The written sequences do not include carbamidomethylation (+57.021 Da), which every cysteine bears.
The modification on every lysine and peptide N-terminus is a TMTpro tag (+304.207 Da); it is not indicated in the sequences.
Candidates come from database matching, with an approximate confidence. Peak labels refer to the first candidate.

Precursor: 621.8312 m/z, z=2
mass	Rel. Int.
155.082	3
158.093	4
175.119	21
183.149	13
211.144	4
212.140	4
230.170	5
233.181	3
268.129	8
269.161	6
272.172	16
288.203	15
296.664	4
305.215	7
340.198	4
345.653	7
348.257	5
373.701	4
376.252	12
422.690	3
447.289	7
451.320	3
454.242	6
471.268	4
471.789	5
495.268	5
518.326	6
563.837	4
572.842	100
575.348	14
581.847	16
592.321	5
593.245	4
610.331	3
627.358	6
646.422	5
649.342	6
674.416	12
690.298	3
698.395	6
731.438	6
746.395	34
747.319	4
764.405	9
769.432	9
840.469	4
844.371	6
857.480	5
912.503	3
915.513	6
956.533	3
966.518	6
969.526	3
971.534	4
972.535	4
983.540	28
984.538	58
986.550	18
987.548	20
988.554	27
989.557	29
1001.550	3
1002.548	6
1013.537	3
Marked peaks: 158.093 [y1-NH3]; 175.119 [y1]; 288.203 [y2]; 305.215 [cleaved tag]; 348.257 [a1]; 376.252 [b1]; 447.289 [b2]; 471.268 [y5-H3PO4]; 518.326 [b3]; 572.842 [parent-H3PO4²⁺]; 575.348 [b4]; 627.358 [y7-H3PO4]; 646.422 [a5]; 674.416 [b5]; 698.395 [y8-H3PO4]; 731.438 [b6]; 769.432 [y9-H3PO4]; 857.480 [b8-H3PO4]
Proposed sequence: AAAGVGGS(ph)LR (confident, 99%)
Chemical formula: C43[13C]7H89N14[15N]2O18P
Calculated mass: 1241.6454 Da
Mass error: +2.0 ppm
Matched intensity: 36%
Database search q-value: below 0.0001
Protein: Leucine zipper putative tumor suppressor 2 (LZTS2, Q9BRK4)
Residues: 563-572

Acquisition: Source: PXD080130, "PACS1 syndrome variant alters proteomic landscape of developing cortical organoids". This sample is of Homo sapiens origin. Sample details: material: cortical organoids. Digestion: trypsin. Fragment spectra were generated by HCD and measured on Orbitrap Fusion Lumos.